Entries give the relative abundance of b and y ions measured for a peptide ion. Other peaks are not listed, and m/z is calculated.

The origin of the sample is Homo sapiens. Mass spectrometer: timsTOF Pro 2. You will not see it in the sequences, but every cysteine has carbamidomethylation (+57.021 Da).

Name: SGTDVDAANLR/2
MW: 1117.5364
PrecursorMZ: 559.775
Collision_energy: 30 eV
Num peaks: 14
246.108 11 b3
288.203 7 y2
361.135 19 b4
402.246 13 y3
460.204 20 b5
473.283 18 y4
544.320 46 y5
575.231 7 b6
646.268 7 b7
659.347 100 y6
758.416 71 y7
873.442 62 y8
974.490 2 y9
1031.512 10 y10

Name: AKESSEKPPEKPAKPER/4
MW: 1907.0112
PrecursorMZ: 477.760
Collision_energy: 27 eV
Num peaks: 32
265.158 12 y4^2+
304.162 25 y2
349.203 27 y6^2+
401.214 15 y3
413.251 19 y7^2+
416.214 9 b4
477.748 22 b9^2+
477.772 15 y8^2+
503.246 8 b5
526.298 15 y9^2+
529.309 15 y4
542.269 16 b10^2+
574.825 100 y10^2+
600.346 28 y5
606.317 26 b11^2+
632.289 13 b6
638.872 15 y11^2+
654.843 11 b12^2+
690.362 8 b13^2+
697.399 53 y6
703.394 11 y12^2+
746.910 16 y13^2+
754.409 11 b14^2+
760.384 10 b7
790.426 16 y14^2+
825.494 20 y7
854.947 20 y15^2+
857.436 8 b8
867.457 12 b16^2+
954.537 11 y8
1051.589 11 y9
1148.642 13 y10

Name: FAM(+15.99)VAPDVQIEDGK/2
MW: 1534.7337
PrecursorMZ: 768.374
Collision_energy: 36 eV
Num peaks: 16
366.148 100 b3
448.204 27 y4
465.217 58 b4
536.254 96 b5
633.307 67 b6
689.346 60 y6
748.333 39 b7
788.415 33 y7
847.402 20 b8
903.442 32 y8
975.460 39 b9
1000.495 79 y9
1071.532 33 y10
1170.600 36 y11
1317.635 8 y12
1332.614 8 b12

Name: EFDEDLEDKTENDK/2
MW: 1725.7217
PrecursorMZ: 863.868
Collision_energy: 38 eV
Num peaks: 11
606.273 100 y5
636.215 72 b5
734.368 28 y6
749.299 41 b6
849.395 57 y7
878.341 16 b7
978.437 78 y8
1091.521 54 y9
1206.548 57 y10
1335.591 59 y11
1351.554 84 b11

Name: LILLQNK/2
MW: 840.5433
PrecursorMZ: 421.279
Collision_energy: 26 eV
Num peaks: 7
227.175 21 b2
261.156 39 y2
340.259 21 b3
389.214 36 y3
502.298 73 y4
615.382 100 y5
728.466 11 y6

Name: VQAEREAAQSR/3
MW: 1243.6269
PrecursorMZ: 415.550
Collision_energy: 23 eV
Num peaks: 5
262.151 30 y2
509.257 100 y9^2+
532.284 26 y5
573.286 30 y10^2+
661.326 26 y6

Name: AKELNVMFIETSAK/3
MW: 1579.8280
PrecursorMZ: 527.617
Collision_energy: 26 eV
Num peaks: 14
305.182 32 y3
406.230 57 y4
442.266 28 b4
463.736 39 y8^2+
535.272 33 y5
556.309 30 b5
648.356 68 y6
655.377 46 b6
755.403 15 y13^2+
786.418 11 b7
795.425 100 y7
926.465 10 y8
933.486 19 b8
1046.570 16 b9

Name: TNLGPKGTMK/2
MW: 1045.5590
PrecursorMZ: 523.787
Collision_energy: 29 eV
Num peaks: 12
216.098 18 b2
278.153 18 y2
386.203 12 b4
436.222 28 y4
564.317 7 y5
661.370 40 y6
668.373 14 b7
718.392 100 y7
769.420 30 b8
831.476 83 y8
900.461 29 b9
945.519 12 y9

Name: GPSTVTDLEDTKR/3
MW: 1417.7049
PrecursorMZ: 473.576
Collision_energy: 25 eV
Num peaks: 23
242.114 21 b3
260.148 35 y4^2+
303.214 26 y2
343.161 28 b4
381.211 35 y6^2+
404.262 36 y3
438.725 29 y7^2+
442.230 21 b5
489.249 97 y8^2+
519.289 52 y4
538.783 100 y9^2+
543.277 16 b6
589.307 91 y10^2+
632.823 95 y11^2+
648.331 54 y5
658.304 21 b7
681.349 34 y12^2+
761.415 28 y6
771.388 25 b8
876.442 41 y7
900.431 42 b9
977.490 47 y8
1076.558 34 y9

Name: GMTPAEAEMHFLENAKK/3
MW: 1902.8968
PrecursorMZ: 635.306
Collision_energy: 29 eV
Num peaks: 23
290.117 8 b3
346.245 5 y3
425.245 2 y7^2+
460.288 1 y4
493.775 4 y8^2+
559.295 4 y9^2+
587.249 1 b6
589.330 3 y5
623.816 4 y10^2+
658.286 2 b7
659.335 7 y11^2+
702.414 2 y6
723.856 5 y12^2+
759.375 3 y13^2+
787.329 5 b8
807.901 100 y14^2+
849.483 5 y7
858.425 16 y15^2+
986.542 5 y8
1117.582 1 y9
1246.625 3 y10
1317.662 1 y11
1446.705 2 y12

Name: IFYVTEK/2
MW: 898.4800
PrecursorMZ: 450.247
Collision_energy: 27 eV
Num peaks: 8
261.160 54 b2
276.155 51 y2
377.203 64 y3
424.223 32 b3
476.271 52 y4
624.339 23 b5
639.335 57 y5
786.403 100 y6

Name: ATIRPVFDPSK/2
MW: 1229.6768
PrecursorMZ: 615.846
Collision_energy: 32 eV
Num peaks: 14
234.145 8 y2
331.198 73 y3
442.277 8 b4
446.225 6 y4
539.330 11 b5
593.293 11 y5
638.398 6 b6
785.467 10 b7
789.414 1 y7
900.494 100 b8
945.515 7 y8
997.547 5 b9
1058.599 5 y9
1084.579 9 b10

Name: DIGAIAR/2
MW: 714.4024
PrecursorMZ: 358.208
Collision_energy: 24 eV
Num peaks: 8
229.118 10 b2
246.156 7 y2
357.177 10 b4
359.240 38 y3
430.277 1 y4
470.261 6 b5
487.299 100 y5
600.383 6 y6

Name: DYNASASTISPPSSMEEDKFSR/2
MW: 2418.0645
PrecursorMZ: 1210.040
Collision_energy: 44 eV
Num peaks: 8
464.178 100 b4
537.314 63 y4
652.341 60 y5
709.279 58 b7
781.384 34 y6
1010.443 73 b10
1128.499 16 y9
1496.669 45 y13